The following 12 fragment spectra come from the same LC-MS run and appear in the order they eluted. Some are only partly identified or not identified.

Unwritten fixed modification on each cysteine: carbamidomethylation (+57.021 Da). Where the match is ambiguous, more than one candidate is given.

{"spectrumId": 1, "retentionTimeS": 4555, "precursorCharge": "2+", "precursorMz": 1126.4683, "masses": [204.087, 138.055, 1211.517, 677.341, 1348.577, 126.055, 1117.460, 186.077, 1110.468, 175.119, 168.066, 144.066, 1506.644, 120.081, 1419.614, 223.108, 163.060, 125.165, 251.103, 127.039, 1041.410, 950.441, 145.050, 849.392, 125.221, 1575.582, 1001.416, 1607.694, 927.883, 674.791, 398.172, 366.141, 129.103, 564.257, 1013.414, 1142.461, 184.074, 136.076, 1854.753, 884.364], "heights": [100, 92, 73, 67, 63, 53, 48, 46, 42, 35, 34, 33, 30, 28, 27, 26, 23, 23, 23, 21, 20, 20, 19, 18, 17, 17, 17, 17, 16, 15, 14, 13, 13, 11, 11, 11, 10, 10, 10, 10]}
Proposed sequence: SYFSCTSAHTCTGDGTAMAAR
Certainty: very strong
Ion assignments: F immonium at 120.081, Y immonium at 136.076, y1 at 175.119, a2 at 223.108, b2 at 251.103, b3 at 398.172, y13 2+ at 674.791, y7 at 677.341, y9 at 849.392, y17 2+ at 884.364, y18 2+ at 927.883, y10 at 950.441, y19 2+ at 1001.416, a9 at 1013.414, b9 at 1041.410, y11 at 1110.468, p-H2O 2+ at 1117.460, b10 at 1142.461, y12 at 1211.517, y13 at 1348.577, y14 at 1419.614, y15 at 1506.644, b14 at 1575.582, y16 at 1607.694, y18 at 1854.753

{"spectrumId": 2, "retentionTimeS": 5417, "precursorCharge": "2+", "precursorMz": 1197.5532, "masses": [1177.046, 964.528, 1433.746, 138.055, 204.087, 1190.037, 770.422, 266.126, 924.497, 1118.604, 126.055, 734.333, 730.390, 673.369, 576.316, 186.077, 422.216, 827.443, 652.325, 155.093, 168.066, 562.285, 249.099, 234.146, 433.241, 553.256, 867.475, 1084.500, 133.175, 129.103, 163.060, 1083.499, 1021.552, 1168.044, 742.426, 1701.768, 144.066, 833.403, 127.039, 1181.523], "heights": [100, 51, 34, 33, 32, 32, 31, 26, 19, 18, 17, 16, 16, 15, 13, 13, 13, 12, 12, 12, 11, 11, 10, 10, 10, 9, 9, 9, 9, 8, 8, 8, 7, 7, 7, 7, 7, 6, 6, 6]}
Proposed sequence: HQGVMVGM[+15.9949]GQKDSYVGDEAQNK
Certainty: weak
Ion assignments: y1-H2O at 129.103, b2-NH3 at 249.099, b2 at 266.126, b4 at 422.216, b5 at 553.256, b6 at 652.325

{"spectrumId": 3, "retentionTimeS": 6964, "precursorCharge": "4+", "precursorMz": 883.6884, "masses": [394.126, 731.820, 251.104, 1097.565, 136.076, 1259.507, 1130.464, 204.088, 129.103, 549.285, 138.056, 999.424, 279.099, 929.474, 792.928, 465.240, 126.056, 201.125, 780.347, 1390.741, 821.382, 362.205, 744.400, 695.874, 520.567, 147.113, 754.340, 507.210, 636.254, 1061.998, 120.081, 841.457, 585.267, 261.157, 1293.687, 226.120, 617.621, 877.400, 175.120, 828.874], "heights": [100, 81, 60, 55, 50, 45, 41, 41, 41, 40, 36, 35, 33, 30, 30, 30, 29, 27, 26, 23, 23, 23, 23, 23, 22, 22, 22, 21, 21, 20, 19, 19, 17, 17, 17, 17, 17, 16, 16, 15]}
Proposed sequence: AASEM[+15.9949]ESALGQHYAPPPPPPPPPVPAPVEDNLSR
Certainty: strong
Ion assignments: Y immonium at 136.076, y1 at 175.120, y8 2+ at 465.240, y10 2+ at 549.285, y13 2+ at 695.874, b14 2+ at 731.820, y14 2+ at 744.400, b15 2+ at 780.347, y15 2+ at 792.928, b16 2+ at 828.874, y16 2+ at 841.457, b17 2+ at 877.400, y8 at 929.474, y10 at 1097.565, y12 at 1293.687, y13 at 1390.741

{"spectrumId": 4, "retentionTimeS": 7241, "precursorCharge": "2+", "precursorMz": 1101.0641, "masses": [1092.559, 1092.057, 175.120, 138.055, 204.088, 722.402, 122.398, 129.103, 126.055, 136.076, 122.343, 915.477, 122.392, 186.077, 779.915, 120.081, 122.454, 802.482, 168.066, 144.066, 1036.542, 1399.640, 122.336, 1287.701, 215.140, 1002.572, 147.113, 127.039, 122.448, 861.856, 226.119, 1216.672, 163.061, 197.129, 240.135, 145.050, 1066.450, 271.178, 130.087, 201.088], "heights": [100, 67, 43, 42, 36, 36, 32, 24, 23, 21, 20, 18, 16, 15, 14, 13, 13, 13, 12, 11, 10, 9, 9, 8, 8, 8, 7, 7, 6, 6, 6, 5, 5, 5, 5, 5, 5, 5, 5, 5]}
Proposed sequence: ELEAAEDRADVAESNLSLIR
Certainty: strong
Ion assignments: y1 at 175.120, int EA at 201.088, a2 at 215.140, y2-NH3 at 271.178, y13 2+ at 722.402, y14 2+ at 779.915, y7 at 802.482, y17 2+ at 915.477, y9 at 1002.572, y19 2+ at 1036.542, p-H2O 2+ at 1092.057, p-NH3 2+ at 1092.559, y11 at 1216.672, y12 at 1287.701, b13 at 1399.640

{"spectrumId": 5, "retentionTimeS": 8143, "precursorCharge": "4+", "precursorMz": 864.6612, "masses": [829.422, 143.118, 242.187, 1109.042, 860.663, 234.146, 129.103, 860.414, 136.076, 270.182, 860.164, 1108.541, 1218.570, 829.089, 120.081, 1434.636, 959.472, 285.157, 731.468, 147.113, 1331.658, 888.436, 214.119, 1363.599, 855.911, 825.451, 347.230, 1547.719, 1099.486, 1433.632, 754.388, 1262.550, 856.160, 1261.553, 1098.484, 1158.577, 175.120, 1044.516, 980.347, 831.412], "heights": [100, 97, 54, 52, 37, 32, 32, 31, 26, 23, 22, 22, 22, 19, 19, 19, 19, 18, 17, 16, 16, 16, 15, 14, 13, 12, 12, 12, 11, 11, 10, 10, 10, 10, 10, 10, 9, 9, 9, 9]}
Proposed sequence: KEAESCDCLQGFQLTHSLGGGTGSGM[+15.9949]GTLLLSK
Certainty: very weak
Also possible: KEAESCDCLQGFQLTHSLGGGTGSGM[+15.9949]GTLLISK [very weak]
Ion assignments (best match): F immonium at 120.081, y1-H2O at 129.103, y1 at 147.113, y2 at 234.146, y3 at 347.230, y7 at 731.468, p-H2O 4+ at 860.164, p-NH3 4+ at 860.414, p-NH3 4+ iso1 at 860.663, b8 at 980.347

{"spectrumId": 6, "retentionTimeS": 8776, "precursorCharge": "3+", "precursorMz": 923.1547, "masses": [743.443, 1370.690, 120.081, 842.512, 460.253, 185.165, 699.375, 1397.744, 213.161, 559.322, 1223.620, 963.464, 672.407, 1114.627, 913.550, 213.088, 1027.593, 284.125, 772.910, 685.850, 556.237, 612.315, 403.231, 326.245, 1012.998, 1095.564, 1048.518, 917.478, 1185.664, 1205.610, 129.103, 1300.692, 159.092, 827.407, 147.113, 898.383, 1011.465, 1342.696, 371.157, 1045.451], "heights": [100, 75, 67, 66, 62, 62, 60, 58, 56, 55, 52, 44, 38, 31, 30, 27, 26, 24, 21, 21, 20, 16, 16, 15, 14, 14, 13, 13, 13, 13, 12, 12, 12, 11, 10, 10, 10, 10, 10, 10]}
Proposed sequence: VIIWGNHSSTQFPDASNAVAIVGGAQK
Certainty: very strong
Ion assignments: F immonium at 120.081, y1-H2O at 129.103, y1 at 147.113, W immonium at 159.092, a2 at 185.165, int PD at 213.088, b2 at 213.161, int PDA at 284.125, b3 at 326.245, int PDAS at 371.157, y4 at 403.231, y5 at 460.253, int PDASNA at 556.237, y6 at 559.322, b11 2+ at 612.315, y7 at 672.407, b12 2+ at 685.850, y15 2+ at 699.375, y8 at 743.443, y16 2+ at 772.910, b15 2+ at 827.407, y9 at 842.512, y10 at 913.550, p-NH3 3+ at 917.478, b18 2+ at 963.464, b19 2+ at 1012.998, y11 at 1027.593, b20 2+ at 1048.518, b10 at 1095.564, y12 at 1114.627, y13 at 1185.664, b11-H2O at 1205.610, b11 at 1223.620, y14 at 1300.692, a12 at 1342.696, b12 at 1370.690, y15 at 1397.744

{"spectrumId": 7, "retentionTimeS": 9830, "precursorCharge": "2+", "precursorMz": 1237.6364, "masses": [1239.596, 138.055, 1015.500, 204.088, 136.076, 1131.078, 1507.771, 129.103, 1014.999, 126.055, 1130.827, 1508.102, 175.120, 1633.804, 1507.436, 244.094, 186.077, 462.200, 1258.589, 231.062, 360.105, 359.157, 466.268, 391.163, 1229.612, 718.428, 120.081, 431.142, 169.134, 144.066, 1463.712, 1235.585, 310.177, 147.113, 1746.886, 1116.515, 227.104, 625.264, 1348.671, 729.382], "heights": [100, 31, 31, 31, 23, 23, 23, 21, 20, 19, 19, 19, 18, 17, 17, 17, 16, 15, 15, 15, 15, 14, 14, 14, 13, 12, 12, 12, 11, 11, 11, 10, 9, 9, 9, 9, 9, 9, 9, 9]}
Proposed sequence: DKDIGTVIGIDLGTTYSCVGVYK
Certainty: weak
Ion assignments: y1-H2O at 129.103, Y immonium at 136.076, y1 at 147.113, b2-NH3 at 227.104, y2 at 310.177, b3 at 359.157, y4 at 466.268, b7 at 729.382

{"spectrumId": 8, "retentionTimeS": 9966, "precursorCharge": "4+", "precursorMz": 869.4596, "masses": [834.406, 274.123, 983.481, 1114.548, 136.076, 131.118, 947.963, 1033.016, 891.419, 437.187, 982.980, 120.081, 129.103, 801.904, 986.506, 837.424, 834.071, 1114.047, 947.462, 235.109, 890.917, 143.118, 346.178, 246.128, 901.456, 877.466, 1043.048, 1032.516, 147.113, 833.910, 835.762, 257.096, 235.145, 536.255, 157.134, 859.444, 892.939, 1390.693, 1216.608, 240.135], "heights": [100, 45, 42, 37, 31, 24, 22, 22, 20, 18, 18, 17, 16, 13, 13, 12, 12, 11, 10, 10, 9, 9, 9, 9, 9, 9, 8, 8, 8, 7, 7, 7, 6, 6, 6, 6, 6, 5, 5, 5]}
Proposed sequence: DFSDEVLKAGQTVIGLQAGSNKGATQSGQNLGAGR
Certainty: weak
Ion assignments: F immonium at 120.081, a2 at 235.109, y17 2+ at 801.904, y18 2+ at 837.424, y9 at 859.444, y19-NH3 2+ at 892.939, y21 2+ at 986.506, y22 2+ at 1043.048, y13 at 1216.608, b13 at 1390.693

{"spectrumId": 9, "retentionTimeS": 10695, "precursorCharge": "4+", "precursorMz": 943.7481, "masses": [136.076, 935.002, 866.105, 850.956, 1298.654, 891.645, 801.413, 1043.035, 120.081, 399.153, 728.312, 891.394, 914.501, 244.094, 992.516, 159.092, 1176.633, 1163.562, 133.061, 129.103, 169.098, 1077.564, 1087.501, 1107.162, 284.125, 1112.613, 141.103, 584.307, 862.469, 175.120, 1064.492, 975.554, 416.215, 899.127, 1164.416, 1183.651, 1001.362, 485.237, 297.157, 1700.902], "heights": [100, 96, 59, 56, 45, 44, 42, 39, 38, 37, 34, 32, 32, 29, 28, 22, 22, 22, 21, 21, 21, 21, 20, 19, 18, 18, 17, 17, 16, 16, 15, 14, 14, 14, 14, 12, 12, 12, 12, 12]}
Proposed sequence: AGSITSVQAVYVPADDLTDPAPATTFAHLDATTVLSR
Certainty: strong
Ion assignments: F immonium at 120.081, Y immonium at 136.076, int PA-CO at 141.103, int PA at 169.098, y1 at 175.120, int PAD at 284.125, int PADD at 399.153, int TSVQ at 416.215, y16 2+ at 850.956, y8 at 862.469, y25 3+ at 866.105, y26 3+ at 899.127, b10 at 914.501, y18 2+ at 935.002, y9 at 975.554, y19 2+ at 992.516, y20 2+ at 1043.035, b11 at 1077.564, y10 at 1112.613, b12 at 1176.633, y11 at 1183.651, y25 2+ at 1298.654, y16 at 1700.902

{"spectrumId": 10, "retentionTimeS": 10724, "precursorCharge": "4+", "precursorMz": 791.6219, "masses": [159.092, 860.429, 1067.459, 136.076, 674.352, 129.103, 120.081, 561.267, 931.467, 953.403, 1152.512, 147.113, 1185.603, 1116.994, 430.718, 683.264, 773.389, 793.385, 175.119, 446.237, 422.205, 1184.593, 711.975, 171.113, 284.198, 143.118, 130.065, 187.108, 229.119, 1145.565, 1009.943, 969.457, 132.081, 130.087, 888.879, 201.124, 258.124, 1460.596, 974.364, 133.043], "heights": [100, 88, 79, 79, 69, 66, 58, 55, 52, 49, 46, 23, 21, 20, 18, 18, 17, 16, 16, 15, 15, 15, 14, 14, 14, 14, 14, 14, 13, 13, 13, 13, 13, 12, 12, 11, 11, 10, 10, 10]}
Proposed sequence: MKDDAIVCNIGHFDCEIDVAWLDNNAK
Certainty: strong
Ion assignments: F immonium at 120.081, y1-H2O at 129.103, y1-NH3 at 130.087, C(cam) immonium at 133.043, int IG-CO at 143.118, y1 at 147.113, W immonium at 159.092, int IG at 171.113, y2-NH3 at 201.124, int ID at 229.119, int AW at 258.124, int AIV at 284.198, y7-NH3 2+ at 422.205, y7 2+ at 430.718, y4 at 446.237, y5 at 561.267, y6 at 674.352, b18 3+ at 711.975, b7 at 773.389, y7 at 860.429, b15 2+ at 888.879, y8 at 931.467, b16 2+ at 953.403, b17 2+ at 1009.943, b18 2+ at 1067.459, b19 2+ at 1116.994, y10 at 1145.565, b20 2+ at 1152.512

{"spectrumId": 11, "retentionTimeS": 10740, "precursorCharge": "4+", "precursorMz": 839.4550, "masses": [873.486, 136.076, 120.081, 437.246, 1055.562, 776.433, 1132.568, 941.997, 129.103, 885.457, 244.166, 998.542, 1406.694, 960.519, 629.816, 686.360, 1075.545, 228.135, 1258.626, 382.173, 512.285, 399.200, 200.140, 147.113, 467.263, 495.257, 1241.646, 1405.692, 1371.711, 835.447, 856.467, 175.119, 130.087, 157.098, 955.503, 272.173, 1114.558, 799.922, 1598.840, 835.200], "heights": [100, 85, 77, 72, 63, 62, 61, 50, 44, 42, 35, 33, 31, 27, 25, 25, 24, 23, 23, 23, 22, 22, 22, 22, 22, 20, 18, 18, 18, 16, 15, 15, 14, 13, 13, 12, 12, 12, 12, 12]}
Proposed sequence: GAGNVIPPHATLHFEVELINIGDSPPATNVFK
Certainty: strong
Ion assignments: F immonium at 120.081, y1-H2O at 129.103, y1-NH3 at 130.087, y1 at 147.113, int IN-CO at 200.140, int IN at 228.135, b5-NH3 at 382.173, b5 at 399.200, y8 2+ at 437.246, b6-NH3 at 495.257, b6 at 512.285, y7 at 776.433, y8-NH3 at 856.467, y8 at 873.486, b17 2+ at 885.457, b18 2+ at 941.997, y9 at 960.519, b19 2+ at 998.542, b20 2+ at 1055.562, y10 at 1075.545, y11-H2O at 1114.558, y11 at 1132.568, b24 2+ at 1241.646

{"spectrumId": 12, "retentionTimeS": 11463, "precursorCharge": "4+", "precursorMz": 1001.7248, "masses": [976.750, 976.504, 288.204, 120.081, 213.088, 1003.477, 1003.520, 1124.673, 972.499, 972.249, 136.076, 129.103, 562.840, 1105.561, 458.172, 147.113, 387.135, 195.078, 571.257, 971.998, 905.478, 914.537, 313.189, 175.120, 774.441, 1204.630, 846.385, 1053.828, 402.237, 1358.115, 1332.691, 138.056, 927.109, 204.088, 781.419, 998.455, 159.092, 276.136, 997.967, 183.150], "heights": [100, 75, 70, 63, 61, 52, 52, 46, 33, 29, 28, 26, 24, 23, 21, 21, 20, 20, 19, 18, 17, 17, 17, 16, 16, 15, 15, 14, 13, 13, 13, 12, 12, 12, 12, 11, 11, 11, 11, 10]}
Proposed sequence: CPEALFQPSFLGMESCGIHETVYNSIMKCDVDIR
Certainty: weak
Ion assignments: F immonium at 120.081, Y immonium at 136.076, y1 at 175.120, y2 at 288.204, b3 at 387.135, b4 at 458.172, b5 at 571.257, b7 at 846.385

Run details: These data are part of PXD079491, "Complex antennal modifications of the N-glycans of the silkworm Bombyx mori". Organism of origin: Bombyx mori. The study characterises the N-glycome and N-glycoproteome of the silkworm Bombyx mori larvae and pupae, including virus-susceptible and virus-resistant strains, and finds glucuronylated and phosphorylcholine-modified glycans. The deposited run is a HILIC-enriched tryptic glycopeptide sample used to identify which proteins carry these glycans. Conditions of this sample: extract: HILIC glycopeptide enrichment, trypsin in-solution digest. Digestion of the proteins employed trypsin. Fragmentation was carried out by HCD, with Q Exactive HF as the instrument.